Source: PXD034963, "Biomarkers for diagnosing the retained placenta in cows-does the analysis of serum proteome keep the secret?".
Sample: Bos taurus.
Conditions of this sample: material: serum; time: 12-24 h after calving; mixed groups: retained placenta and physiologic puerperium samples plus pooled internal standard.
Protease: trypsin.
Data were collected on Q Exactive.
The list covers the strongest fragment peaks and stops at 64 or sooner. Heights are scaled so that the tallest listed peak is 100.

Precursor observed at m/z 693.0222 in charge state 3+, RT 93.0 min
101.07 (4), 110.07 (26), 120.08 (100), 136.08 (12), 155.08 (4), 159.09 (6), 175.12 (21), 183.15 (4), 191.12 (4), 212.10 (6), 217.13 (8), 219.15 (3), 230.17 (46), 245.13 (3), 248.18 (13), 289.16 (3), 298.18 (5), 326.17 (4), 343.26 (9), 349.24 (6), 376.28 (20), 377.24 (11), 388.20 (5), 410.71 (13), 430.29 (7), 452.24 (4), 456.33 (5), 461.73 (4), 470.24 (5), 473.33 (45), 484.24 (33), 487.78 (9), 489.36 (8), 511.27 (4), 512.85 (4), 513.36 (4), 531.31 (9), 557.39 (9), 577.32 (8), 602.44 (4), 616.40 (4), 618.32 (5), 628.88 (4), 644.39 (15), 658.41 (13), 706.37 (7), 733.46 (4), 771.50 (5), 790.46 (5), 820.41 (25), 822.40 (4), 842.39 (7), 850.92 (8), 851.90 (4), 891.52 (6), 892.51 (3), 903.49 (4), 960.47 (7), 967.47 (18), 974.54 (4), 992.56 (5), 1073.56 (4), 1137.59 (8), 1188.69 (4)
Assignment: no confident match